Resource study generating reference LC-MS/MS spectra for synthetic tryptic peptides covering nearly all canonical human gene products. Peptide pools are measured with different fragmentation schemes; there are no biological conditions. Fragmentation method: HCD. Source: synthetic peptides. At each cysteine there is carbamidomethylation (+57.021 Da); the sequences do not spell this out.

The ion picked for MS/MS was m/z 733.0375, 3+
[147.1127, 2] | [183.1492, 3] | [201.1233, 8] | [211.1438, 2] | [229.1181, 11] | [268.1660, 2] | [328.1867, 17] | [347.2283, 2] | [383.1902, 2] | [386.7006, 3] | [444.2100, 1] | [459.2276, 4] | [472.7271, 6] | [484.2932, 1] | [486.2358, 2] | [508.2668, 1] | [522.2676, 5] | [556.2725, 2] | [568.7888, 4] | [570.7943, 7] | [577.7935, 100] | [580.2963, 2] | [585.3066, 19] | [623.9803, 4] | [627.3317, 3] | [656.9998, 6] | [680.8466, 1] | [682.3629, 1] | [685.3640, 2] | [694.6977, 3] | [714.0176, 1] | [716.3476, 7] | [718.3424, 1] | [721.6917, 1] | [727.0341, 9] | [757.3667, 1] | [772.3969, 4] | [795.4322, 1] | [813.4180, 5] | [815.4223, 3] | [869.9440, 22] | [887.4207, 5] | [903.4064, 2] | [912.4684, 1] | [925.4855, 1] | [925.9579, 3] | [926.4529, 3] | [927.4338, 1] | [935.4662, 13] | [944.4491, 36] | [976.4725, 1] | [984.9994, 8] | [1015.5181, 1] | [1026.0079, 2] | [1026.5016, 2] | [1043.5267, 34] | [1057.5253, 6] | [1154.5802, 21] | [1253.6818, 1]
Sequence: DLVMPKEMVPLGDSNSHSLK (prob. 99%)
Modified residues: none
Elemental formula: C94H157N25O31S2
Theoretical neutral mass: 2196.0919 Da
Mass error: -0.5 ppm
Matched intensity: 93%
Precursor neutral mass: 2196.091 Da
Peak assignments: 147.1127 y1, 347.2283 y3, 484.2932 y4, 685.3640 y6, 772.3969 y7, 386.7006 y7²⁺, 887.4207 y8, 444.2100 y8²⁺, 1057.5253 y10, 1154.5802 y11, 577.7935 y11²⁺, 757.3667 y14²⁺, 869.9440 y16²⁺, 935.4662 y17²⁺, 623.9803 y17³⁺, 984.9994 y18²⁺, 656.9998 y18³⁺, 694.6977 y19³⁺, 229.1181 b2, 328.1867 b3, 459.2276 b4, 813.4180 b7, 944.4491 b8, 472.7271 b8²⁺, 1043.5267 b9, 522.2676 b9²⁺, 570.7943 b10²⁺, 627.3317 b11²⁺, 1026.0079 b19²⁺, 568.7888 y11-H2O²⁺, 926.4529 b8-H2O, 927.4338 b8-NH3, 1026.5016 b9-NH3, 201.1233 a2, 727.0341 p-H2O³⁺, 183.1492 internal PL-CO, 211.1438 internal PL, 268.1660 internal PLG, 383.1902 internal PLGD, 486.2358 internal MPKE, 585.3066 internal PKEMV, 682.3629 internal PKEMVP